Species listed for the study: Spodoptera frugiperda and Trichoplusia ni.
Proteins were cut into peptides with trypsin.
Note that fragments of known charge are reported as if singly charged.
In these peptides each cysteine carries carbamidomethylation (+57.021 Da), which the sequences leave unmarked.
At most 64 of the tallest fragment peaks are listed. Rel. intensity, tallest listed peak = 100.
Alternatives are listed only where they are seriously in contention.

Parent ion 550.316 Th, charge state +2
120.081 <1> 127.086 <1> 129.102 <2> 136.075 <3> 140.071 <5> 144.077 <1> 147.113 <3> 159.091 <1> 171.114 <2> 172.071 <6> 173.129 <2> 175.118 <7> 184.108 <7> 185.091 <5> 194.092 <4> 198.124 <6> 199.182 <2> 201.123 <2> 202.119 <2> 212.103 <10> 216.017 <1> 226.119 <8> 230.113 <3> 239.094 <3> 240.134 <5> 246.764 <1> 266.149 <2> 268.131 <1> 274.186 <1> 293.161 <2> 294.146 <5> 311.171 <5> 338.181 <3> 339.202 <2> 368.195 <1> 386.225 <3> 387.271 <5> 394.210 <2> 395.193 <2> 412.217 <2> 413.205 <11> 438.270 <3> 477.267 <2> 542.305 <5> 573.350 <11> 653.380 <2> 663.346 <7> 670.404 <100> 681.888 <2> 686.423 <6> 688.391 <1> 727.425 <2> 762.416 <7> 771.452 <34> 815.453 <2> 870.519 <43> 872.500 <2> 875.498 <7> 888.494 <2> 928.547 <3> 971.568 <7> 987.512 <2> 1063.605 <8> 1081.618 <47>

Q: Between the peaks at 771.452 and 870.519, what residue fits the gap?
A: The residue mass of valine (V) is 99.068, which matches the gap of 99.067.

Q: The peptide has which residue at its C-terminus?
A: The residue is arginine (R).

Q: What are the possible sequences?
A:
1. QTVTPWLVR (prob. 99%)

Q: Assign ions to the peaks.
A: {"670.404": "y5", "870.519": "y7", "771.452": "y6", "573.350": "y4", "413.205": "b4-NH3", "212.103": "b2-H2O", "971.568": "y8", "175.118": "y1", "387.271": "y3", "311.171": "b3-H2O", "386.225": "y6^2+", "230.113": "b2", "201.123": "int(TV)", "412.217": "b4-H2O", "202.119": "a2", "653.380": "y5-NH3", "173.129": "int(TV-CO)", "274.186": "y2", "159.091": "immonium W"}

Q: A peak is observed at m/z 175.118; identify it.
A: At m/z 175.118 the ion is y1, which denotes the last residue (R), charge 1+.

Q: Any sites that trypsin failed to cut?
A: There are none.